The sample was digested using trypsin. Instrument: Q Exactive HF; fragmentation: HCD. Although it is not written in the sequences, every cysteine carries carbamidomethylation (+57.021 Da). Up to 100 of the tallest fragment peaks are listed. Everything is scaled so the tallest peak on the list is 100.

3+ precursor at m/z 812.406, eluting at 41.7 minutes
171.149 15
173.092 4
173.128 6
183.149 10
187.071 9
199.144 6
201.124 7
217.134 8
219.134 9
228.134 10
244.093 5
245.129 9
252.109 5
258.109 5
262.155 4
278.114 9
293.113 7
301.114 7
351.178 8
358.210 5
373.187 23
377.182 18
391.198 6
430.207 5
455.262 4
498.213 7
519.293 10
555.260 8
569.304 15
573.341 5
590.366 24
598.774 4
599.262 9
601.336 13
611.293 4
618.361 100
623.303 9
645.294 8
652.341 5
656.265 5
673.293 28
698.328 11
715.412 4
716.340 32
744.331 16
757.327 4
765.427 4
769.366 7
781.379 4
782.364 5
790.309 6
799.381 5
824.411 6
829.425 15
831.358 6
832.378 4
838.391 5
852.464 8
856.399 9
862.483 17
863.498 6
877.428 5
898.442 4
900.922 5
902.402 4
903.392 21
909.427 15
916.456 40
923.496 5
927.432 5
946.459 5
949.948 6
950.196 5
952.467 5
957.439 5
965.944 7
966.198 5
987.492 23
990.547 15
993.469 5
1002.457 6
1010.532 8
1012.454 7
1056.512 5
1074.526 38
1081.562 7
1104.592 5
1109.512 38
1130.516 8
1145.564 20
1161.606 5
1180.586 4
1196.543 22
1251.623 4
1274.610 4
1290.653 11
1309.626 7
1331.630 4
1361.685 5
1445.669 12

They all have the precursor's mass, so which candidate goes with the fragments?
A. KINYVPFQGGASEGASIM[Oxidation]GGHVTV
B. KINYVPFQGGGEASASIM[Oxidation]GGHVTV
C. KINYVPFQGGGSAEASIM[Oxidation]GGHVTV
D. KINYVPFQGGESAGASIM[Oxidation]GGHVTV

B, namely KINYVPFQGGGEASASIM[Oxidation]GGHVTV. Tally of matched b and y ions: 18 for A, 24 for B, 20 for C and 18 for D.

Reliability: 0.99
Labelled peaks: 219.134: y2 +TV | 455.262: y4 +HV | 228.134: y4 2+ | 569.304: y6 +GG | 716.340: y7 +M[Oxidation] | 829.425: y8 +I | 916.456: y9 +S | 987.492: y10 +A | 1074.526: y11 +S | 1145.564: y12 +A | 1274.610: y13 +E | 1331.630: y14 +G | 1445.669: y16 +GG | 909.427: y19 2+ +PFQ | 519.293: b4 | 618.361: b5 +V | 715.412: b6 +P | 358.210: b6 2+ | 862.483: b7 +F | 990.547: b8 +Q | 1104.592: b10 +GG | 1161.606: b11 +G | 1290.653: b12 +E | 1361.685: b13 +A | 201.124: y2-H2O | 652.341: y7-CH4SO | 698.328: y7-H2O | 765.427: y8-CH4SO | 852.464: y9-CH4SO | 898.442: y9-H2O | 923.496: y10-CH4SO | 1010.532: y11-CH4SO | 1056.512: y11-H2O | 1081.562: y12-CH4SO | 877.428: y19-CH4SO 2+ | 900.922: y19-NH3 2+ | 601.336: b5-NH3 | 590.366: a5 | 187.071: int(GE) | 217.134: int(PF-CO) | 244.093: int(GGE) | 245.129: int(PF) | 252.109: int(GGH) | 258.109: int(GEA) | 278.114: int(NY) | 301.114: int(GGGE) | 351.178: int(GGHV) | 373.187: int(PFQ) | 377.182: int(NYV) | 391.198: int(INY) | 430.207: int(PFQG)